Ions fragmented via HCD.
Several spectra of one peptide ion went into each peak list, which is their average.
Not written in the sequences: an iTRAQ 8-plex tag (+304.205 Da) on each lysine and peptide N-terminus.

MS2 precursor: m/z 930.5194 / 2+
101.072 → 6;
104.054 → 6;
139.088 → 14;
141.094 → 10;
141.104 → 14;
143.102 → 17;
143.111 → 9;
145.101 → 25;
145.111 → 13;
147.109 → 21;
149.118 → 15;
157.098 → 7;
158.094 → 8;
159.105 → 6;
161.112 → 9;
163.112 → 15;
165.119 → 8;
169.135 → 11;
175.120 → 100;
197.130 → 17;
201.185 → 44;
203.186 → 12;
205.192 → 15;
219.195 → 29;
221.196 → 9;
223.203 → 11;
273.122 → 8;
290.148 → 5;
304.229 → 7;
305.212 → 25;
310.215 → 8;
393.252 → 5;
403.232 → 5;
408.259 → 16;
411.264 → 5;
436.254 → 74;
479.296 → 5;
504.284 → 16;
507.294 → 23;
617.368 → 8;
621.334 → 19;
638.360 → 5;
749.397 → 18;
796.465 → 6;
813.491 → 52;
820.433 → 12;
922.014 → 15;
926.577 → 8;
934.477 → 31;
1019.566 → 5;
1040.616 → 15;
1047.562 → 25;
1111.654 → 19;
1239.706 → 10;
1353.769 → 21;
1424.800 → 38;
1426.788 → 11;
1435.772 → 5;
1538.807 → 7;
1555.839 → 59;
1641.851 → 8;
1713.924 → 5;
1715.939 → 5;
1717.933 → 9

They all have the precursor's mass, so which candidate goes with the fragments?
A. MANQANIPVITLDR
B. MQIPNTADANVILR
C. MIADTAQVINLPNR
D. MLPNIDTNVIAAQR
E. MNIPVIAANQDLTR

A
Matched b and y ions: 19 for A, 3 for B, 3 for C, 3 for D and 4 for E.

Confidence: 99%
Matched peaks: [(175.120, "y1"), (290.148, "y2"), (403.232, "y3"), (504.284, "y4"), (617.368, "y5"), (813.491, "y7"), (926.577, "y8"), (1040.616, "y9"), (1111.654, "y10"), (1239.706, "y11"), (1353.769, "y12"), (1424.800, "y13"), (436.254, "b1"), (507.294, "b2"), (621.334, "b3"), (749.397, "b4"), (820.433, "b5"), (934.477, "b6"), (1047.562, "b7"), (158.094, "y1-NH3"), (273.122, "y2-NH3"), (796.465, "y7-NH3"), (408.259, "a1"), (479.296, "a2"), (1019.566, "a7"), (922.014, "precursor-NH3++"), (169.135, "int(PV-CO)"), (197.130, "int(PV)"), (310.215, "int(IPV)"), (411.264, "int(PVIT)"), (101.072, "immonium Q"), (104.054, "immonium M"), (305.212, "whole tag")]